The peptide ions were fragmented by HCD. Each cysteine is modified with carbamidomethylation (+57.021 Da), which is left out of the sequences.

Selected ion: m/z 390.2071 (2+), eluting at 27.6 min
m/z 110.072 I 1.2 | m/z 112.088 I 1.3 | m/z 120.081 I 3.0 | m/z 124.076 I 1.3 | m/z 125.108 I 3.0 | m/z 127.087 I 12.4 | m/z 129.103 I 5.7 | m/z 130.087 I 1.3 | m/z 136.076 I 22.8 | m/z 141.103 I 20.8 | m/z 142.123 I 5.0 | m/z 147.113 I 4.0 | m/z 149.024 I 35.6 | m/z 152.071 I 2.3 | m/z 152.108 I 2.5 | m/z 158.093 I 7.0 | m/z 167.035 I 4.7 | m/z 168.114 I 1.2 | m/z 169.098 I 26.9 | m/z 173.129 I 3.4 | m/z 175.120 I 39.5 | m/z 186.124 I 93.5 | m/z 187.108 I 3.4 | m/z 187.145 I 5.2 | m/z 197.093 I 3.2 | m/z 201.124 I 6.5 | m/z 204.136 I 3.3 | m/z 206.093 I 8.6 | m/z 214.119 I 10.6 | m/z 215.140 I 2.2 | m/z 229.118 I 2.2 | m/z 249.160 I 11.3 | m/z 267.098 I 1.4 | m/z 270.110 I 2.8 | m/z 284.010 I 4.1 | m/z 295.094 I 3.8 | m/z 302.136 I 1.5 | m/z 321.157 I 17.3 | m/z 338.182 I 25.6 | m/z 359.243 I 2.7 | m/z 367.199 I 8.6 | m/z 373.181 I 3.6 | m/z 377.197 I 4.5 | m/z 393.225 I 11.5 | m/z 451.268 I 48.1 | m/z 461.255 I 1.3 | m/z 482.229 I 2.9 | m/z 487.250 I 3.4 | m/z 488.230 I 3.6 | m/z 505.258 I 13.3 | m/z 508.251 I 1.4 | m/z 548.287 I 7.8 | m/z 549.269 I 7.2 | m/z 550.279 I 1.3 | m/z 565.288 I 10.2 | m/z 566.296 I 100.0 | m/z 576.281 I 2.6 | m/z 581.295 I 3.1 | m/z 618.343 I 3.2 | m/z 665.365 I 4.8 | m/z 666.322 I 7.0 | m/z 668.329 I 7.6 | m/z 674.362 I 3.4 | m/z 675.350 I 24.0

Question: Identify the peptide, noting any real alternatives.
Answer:
1) NVN[+0.9840]IYR 99%

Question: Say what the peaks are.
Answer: 175.120 y1 | 338.182 y2 | 451.268 y3 | 566.296 y4 | 665.365 y5 | 214.119 b2 | 158.093 y1-NH3 | 321.157 y2-NH3 | 548.287 y4-H2O | 549.269 y4-NH3 | 197.093 b2-NH3 | 186.124 a2 | 201.124 int N[+0.9840]I-CO | 229.118 int N[+0.9840]I | 112.088 immonium R-NH3 | 136.076 immonium Y

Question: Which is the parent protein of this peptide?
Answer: 5-hydroxytryptamine receptor 2C (HTR2C, P28335), residues 412 to 417 (other genes whose proteins hold it: 2).

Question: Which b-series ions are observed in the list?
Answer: b2.

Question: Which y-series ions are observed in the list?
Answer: y1, y2, y3, y4 and y5.